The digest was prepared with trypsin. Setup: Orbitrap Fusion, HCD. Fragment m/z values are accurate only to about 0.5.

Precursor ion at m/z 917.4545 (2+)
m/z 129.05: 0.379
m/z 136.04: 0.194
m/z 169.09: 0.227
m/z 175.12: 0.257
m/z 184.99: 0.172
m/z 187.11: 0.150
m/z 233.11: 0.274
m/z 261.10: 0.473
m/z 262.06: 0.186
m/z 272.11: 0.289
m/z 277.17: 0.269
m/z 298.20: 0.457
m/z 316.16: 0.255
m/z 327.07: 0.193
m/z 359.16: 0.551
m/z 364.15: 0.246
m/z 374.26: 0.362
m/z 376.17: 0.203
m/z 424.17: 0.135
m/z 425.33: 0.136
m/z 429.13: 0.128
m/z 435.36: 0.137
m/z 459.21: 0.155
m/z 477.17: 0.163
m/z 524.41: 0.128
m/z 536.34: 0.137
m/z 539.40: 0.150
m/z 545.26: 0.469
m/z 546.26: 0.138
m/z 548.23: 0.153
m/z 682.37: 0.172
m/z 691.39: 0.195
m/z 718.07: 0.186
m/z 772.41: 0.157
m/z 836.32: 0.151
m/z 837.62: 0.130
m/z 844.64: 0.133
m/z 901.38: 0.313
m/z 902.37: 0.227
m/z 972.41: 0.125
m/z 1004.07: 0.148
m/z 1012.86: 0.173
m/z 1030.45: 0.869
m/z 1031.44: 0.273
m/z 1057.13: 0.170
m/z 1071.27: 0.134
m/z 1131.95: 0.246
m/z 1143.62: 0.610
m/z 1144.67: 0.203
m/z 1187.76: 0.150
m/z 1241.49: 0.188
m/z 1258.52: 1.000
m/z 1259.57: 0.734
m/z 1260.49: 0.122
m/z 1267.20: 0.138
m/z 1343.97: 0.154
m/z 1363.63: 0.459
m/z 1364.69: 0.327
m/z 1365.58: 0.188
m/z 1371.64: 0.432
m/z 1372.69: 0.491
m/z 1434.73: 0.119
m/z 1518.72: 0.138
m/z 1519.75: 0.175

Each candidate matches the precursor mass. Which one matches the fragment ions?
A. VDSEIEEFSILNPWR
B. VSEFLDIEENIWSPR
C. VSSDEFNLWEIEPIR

Answer: B (VSEFLDIEENIWSPR).

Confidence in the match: firm
Peak annotations: 169.09 is b2-H2O | 175.12 is y1 | 187.11 is b2 | 272.11 is y2 | 298.20 is b3-H2O | 316.16 is b3 | 359.16 is y3 | 545.26 is y4 | 546.26 is y4 isotope | 548.23 is a5 | 691.39 is b6 | 772.41 is y6 | 901.38 is y7 | 902.37 is y7 isotope | 1030.45 is y8 | 1031.44 is y8 isotope | 1143.62 is y9 | 1144.67 is y9 isotope | 1258.52 is y10 | 1259.57 is y10 isotope | 1371.64 is y11 | 1518.72 is y12